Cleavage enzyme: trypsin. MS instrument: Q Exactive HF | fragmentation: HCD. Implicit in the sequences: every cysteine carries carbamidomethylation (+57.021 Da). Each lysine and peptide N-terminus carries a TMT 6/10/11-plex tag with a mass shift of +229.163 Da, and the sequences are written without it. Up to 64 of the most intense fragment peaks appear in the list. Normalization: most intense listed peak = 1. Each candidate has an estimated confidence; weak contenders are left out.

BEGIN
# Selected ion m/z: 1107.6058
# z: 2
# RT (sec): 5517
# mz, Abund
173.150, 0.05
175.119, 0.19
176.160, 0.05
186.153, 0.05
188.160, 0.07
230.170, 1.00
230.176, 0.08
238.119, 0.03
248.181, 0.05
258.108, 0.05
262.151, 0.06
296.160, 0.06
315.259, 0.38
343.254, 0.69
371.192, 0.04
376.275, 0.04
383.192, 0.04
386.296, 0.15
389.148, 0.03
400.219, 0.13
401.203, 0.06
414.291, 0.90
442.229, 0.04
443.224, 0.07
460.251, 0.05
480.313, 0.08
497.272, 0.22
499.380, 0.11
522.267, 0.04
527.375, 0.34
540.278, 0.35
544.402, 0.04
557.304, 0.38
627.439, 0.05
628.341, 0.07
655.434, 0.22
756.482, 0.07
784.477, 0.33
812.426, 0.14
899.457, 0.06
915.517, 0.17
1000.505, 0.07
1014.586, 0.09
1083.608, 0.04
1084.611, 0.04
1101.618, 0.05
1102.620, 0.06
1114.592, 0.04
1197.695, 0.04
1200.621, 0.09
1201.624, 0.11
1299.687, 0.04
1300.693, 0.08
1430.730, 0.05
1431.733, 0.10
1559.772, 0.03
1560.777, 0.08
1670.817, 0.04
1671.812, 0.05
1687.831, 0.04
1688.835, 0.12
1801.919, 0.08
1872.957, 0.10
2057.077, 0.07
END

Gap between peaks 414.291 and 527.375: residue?
The match is leucine or isoleucine (L/I): gap 113.084, residue mass 113.084.

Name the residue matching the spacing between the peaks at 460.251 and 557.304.
Gap: 97.053 | Match: proline (P) | Residue mass: 97.053

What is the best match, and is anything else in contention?
LAIQEMVSLTSPSAPPTSR
Assignment confidence: 99%
Close rivals: none

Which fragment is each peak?
tag ion 230.170, b2 414.291, b1 343.254, y5 557.304, a1 315.259, y5-NH3 540.278, b3 527.375, b5 784.477, b4 655.434, y1 175.119, b6 915.517, a2 386.296, y8 812.426, y12 M+1 1201.624, a3 499.380, y12 1200.621, b7 1014.586, y4-NH3 443.224, y10 1000.505, y6 628.341, a5 756.482, y9 899.457, PPT internal 296.160, b8 M+1 1102.620, y2 262.151, b8 1101.618, y14 1430.730, a4 627.439, y4 460.251, QE internal 258.108, y16-NH3 M+1 1671.812, y13 1299.687, b8-H2O M+1 1084.611, IQE internal 371.192, y16-NH3 1670.817, AIQE internal 442.229, b8-H2O 1083.608, PPTS internal 383.192, y16 1687.831, y15 1559.772, QEM internal 389.148

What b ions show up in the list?
b1, b2, b3, b4, b5, b6, b7 and b8.

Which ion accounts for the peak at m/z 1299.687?
Ion y13 is the peak at m/z 1299.687: the last 13 residues (VSLTSPSAPPTSR), charge 1+.

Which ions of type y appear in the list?
y1, y2, y4, y5, y6, y8, y9, y10, y12, y13, y14, y15 and y16.